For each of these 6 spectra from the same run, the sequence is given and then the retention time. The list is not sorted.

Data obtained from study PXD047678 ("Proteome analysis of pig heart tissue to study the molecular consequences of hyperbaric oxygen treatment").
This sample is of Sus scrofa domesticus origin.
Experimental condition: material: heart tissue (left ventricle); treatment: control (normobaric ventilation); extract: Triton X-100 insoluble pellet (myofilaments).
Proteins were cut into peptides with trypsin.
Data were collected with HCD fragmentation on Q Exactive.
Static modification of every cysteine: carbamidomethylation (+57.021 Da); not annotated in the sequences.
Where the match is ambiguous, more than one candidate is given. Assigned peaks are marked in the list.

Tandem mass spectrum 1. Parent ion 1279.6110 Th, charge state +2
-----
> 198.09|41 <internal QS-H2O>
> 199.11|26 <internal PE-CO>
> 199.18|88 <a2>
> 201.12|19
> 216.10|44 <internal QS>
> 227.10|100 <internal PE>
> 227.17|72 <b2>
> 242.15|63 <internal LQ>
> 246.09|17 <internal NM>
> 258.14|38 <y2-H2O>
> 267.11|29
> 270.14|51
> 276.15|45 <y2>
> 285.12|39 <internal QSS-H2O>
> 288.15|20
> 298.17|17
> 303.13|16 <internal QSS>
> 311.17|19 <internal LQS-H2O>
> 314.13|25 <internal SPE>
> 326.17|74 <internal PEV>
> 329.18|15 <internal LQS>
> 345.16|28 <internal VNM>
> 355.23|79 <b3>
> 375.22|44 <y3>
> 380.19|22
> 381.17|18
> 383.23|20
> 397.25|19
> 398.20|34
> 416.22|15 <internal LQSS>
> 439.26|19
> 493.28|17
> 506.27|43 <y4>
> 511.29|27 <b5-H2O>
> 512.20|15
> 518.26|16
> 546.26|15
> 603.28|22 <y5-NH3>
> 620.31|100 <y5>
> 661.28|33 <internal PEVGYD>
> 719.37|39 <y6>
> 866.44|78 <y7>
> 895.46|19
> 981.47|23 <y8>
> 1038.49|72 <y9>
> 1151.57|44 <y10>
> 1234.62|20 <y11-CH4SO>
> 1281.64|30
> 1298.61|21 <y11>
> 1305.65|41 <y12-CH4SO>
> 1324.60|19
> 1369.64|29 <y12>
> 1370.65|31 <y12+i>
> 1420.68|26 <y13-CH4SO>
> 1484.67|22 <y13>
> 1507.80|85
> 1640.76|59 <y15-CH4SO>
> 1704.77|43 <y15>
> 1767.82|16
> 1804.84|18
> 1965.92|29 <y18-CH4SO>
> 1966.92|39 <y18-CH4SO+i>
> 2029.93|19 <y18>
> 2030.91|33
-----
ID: ILQSSPEVGYDAM[Oxidation]LGDFVNMVEK
How sure: 99%
RT: 71.7 min

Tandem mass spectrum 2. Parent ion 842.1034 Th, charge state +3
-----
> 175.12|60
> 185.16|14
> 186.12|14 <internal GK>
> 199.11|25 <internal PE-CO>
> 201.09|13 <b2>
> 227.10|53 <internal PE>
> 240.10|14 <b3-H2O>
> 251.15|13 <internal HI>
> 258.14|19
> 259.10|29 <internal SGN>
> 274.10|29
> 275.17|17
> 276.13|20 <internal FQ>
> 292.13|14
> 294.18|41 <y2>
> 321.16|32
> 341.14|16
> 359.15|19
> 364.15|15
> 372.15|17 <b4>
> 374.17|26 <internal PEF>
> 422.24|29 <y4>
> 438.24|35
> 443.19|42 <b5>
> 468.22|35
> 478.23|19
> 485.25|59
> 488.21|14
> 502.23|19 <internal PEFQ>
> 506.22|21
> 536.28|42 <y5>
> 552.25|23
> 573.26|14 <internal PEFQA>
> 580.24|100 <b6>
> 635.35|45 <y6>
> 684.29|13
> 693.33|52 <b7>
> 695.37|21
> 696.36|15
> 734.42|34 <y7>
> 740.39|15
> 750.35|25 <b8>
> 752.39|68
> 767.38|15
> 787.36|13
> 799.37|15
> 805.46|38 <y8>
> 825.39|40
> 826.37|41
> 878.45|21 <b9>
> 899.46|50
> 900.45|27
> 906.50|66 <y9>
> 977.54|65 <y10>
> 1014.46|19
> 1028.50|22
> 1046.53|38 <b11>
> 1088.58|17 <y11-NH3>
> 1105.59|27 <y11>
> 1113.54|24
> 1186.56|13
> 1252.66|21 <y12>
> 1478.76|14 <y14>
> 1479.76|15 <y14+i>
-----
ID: [Acetyl]-ASGNAHIGKPAPEFQATAVVNGAFK
How sure: 99%
RT: 73.4 min

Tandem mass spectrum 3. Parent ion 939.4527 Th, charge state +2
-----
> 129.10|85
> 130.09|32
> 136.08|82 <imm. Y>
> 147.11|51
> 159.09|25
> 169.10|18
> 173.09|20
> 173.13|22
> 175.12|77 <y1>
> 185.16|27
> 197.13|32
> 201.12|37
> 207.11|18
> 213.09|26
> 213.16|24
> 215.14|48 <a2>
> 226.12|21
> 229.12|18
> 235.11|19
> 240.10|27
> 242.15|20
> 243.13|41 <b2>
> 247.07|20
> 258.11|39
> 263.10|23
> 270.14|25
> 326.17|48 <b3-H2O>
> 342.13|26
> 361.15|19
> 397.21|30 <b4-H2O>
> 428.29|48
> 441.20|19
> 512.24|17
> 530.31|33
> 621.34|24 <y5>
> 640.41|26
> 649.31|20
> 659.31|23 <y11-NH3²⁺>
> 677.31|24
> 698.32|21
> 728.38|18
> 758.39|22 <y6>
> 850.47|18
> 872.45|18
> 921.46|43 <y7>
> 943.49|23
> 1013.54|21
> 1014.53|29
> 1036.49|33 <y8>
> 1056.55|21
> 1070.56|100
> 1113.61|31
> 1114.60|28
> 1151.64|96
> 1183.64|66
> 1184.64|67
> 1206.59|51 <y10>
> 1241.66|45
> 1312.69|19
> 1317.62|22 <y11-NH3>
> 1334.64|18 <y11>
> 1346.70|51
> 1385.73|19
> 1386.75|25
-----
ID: ELTAEQGLDYHAEVFR
How sure: 99%
RT: 75.2 min

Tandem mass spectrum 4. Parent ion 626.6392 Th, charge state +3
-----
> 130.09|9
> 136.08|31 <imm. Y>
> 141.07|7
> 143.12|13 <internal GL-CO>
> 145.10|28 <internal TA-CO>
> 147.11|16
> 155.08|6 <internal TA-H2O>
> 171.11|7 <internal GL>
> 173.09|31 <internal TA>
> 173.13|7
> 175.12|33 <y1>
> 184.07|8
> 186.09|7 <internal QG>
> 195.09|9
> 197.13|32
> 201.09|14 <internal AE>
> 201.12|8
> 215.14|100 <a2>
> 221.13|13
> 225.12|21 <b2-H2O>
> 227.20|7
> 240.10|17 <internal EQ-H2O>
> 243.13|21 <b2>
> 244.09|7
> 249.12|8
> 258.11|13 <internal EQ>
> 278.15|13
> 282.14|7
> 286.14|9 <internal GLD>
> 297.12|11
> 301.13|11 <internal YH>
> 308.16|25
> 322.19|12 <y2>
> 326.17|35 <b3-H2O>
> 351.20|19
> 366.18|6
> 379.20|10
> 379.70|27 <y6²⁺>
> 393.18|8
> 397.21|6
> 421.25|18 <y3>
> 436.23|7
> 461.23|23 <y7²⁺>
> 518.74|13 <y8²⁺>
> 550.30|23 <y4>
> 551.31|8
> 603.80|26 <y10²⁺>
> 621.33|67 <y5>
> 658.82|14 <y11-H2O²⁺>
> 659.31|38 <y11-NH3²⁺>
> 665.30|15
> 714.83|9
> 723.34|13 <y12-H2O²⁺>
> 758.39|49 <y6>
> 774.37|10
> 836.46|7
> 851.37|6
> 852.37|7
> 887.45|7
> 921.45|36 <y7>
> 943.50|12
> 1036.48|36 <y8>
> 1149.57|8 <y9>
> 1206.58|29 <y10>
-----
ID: ELTAEQGLDYHAEVFR
How sure: 99%
RT: 75.0 min

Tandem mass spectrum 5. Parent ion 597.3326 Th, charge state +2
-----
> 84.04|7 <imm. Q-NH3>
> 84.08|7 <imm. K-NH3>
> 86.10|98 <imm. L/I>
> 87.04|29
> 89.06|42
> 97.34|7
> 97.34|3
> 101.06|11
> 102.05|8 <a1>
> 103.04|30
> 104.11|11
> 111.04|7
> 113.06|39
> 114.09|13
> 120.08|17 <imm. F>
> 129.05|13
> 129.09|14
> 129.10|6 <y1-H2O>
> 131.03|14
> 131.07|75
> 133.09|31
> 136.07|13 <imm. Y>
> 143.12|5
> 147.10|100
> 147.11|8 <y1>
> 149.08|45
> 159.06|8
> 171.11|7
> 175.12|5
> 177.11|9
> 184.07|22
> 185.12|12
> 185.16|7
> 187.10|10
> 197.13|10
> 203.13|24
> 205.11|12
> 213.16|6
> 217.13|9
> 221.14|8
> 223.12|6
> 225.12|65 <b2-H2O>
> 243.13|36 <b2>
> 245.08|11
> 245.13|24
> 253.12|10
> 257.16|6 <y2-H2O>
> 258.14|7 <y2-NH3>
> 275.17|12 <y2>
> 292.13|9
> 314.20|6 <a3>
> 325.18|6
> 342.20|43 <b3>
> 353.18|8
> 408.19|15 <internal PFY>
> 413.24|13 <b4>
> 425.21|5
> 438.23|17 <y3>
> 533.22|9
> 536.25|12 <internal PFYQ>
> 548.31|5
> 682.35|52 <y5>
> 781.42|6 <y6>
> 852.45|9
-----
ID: [Acetyl]-SLVAVPFYQK
How sure: 99%
RT: 56.0 min

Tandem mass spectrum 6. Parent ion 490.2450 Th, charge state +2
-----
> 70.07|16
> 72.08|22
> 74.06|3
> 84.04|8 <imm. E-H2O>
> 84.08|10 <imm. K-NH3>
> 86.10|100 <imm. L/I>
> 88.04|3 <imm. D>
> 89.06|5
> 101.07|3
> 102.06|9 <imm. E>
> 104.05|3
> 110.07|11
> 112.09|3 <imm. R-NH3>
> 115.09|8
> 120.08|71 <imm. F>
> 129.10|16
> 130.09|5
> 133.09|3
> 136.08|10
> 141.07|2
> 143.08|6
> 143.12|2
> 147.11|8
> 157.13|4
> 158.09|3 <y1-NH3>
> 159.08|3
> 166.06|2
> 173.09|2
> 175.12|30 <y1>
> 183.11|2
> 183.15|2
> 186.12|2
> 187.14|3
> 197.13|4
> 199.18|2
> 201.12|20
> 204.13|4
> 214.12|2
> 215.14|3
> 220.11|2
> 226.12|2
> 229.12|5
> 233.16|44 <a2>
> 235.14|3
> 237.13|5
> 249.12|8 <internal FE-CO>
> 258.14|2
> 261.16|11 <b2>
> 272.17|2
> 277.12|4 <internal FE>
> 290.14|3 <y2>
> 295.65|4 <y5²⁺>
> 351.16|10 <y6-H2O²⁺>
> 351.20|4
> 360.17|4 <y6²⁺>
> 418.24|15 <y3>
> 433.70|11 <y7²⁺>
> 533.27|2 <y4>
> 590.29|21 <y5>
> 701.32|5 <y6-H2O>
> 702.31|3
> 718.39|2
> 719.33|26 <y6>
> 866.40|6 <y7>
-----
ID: LFEGDKDR
How sure: 99%
RT: 72.3 min